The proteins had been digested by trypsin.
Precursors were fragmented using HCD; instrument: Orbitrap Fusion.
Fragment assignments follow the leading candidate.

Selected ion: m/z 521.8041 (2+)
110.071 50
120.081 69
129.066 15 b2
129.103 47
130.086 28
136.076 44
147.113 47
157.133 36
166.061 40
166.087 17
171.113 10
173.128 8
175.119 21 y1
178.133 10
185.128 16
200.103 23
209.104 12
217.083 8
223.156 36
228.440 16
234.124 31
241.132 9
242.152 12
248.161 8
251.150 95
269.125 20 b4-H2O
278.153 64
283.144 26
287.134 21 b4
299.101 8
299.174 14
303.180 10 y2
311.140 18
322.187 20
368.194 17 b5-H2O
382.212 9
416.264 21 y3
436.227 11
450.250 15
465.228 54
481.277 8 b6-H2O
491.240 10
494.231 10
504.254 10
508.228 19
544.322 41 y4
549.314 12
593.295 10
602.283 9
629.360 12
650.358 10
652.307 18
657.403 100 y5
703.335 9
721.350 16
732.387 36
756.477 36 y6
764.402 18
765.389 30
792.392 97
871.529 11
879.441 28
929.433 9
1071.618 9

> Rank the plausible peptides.
1) AGGTVLQLQR [99%]

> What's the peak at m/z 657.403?
That's y5 at m/z 657.403, in other words the last 5 residues (LQLQR), charge 1+.

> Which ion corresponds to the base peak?
m/z: 657.403 | Ion: y5 | Description: the last 5 residues (LQLQR), charge 1+

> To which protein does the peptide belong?
Complement C1q subcomponent subunit A (C1qa, P31720), residues 202 to 211.

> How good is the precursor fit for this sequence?
The theoretical m/z is 521.8038, which gives an error of +0.5 ppm.